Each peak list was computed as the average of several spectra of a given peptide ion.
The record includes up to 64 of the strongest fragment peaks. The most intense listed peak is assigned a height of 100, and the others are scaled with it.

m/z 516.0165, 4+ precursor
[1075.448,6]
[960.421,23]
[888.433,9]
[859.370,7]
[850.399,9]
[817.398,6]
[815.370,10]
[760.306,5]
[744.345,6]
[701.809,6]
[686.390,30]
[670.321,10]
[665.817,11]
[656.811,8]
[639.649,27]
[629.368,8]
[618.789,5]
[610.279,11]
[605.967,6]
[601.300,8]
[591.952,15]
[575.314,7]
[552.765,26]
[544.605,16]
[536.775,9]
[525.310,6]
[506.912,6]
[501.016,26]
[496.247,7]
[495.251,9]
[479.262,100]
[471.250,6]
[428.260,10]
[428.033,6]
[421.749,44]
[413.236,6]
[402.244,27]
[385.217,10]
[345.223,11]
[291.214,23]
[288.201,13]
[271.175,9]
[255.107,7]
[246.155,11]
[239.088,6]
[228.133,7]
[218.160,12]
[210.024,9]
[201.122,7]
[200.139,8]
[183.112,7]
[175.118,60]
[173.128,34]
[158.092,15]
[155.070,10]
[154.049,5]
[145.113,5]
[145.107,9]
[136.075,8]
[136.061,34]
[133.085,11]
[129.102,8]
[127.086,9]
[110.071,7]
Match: (itraq4)-TVTEREEDDRGNINIR
Match confidence: firm
Molecular formula: C80[13C]3H141N28[15N]O32 | Cleavages seen: 13 of 15 | Order taken from the database: T3-E4, N12-I13
Fragment annotation:
[1075.448,6] ?
[960.421,23] ?
[888.433,9] ?
[859.370,7] ?
[850.399,9] y14-NH3²⁺
[817.398,6] ?
[815.370,10] ?
[760.306,5] ?
[744.345,6] ?
[701.809,6] ?
[686.390,30] y6
[670.321,10] ?
[665.817,11] y11²⁺
[656.811,8] y11-H2O²⁺
[639.649,27] ?
[629.368,8] y5
[618.789,5] ?
[610.279,11] b9²⁺
[605.967,6] y15³⁺
[601.300,8] y10²⁺
[591.952,15] b14³⁺
[575.314,7] b4
[552.765,26] b8²⁺
[544.605,16] ?
[536.775,9] y9²⁺
[525.310,6] ?
[506.912,6] ?
[501.016,26] ?
[496.247,7] y12³⁺
[495.251,9] b7²⁺
[479.262,100] y8²⁺
[471.250,6] ?
[428.260,10] b3-H2O
[428.033,6] ?
[421.749,44] y7²⁺
[413.236,6] y7-NH3²⁺
[402.244,27] y3
[385.217,10] y3-NH3
[345.223,11] b2
[291.214,23] ?
[288.201,13] y2
[271.175,9] y2-NH3
[255.107,7] ?
[246.155,11] b1
[239.088,6] ?
[228.133,7] NI internal
[218.160,12] a1
[210.024,9] ?
[201.122,7] VT internal
[200.139,8] NI-CO internal
[183.112,7] VT-H2O internal
[175.118,60] y1
[173.128,34] VT-CO internal
[158.092,15] y1-NH3
[155.070,10] ?
[154.049,5] ?
[145.113,5] ?
[145.107,9] tag ion
[136.075,8] ?
[136.061,34] ?
[133.085,11] ?
[129.102,8] ?
[127.086,9] ?
[110.071,7] ?

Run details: The origin of the sample is Plasmodium falciparum. Dissociation method: HCD.